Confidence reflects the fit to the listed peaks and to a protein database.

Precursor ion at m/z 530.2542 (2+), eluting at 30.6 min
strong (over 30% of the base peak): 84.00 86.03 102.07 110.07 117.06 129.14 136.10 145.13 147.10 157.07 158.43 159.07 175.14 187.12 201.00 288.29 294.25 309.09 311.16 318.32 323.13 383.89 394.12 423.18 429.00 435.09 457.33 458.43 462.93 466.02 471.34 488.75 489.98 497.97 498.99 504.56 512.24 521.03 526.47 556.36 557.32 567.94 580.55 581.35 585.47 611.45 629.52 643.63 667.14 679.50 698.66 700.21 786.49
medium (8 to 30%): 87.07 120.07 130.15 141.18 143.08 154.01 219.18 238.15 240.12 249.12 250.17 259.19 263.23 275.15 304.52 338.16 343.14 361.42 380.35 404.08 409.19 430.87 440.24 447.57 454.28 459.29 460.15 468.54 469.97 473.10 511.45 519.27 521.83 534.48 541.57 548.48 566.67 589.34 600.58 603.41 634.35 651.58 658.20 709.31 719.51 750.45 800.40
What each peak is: 147.10 [y1], 294.25 [y2], 457.33 [y3], 556.36 [y4], 786.49 [y6], 145.13 [b2], 603.41 [b6], 129.14 [y1-H2O], 440.24 [y3-NH3], 117.06 [a2], 120.07 [Imm-F], 136.10 [Imm-Y]
Best candidate: SGEETVYFK
Est. probability: 99%
Calculated mass: 1058.4920 Da | Error: +1.7 ppm | Bond coverage: 6 of 8 | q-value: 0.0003 | Protein: Uncharacterized protein (TGME49_215350, A0A125YJP3) | Organism: Toxoplasma gondii

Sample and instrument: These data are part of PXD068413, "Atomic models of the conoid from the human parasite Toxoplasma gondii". Taxonomy: Toxoplasma gondii. Peptides were produced with trypsin as the protease. Analysis was carried out on Orbitrap Eclipse. Low-resolution MS/MS; allow 0.5 m/z on fragment masses.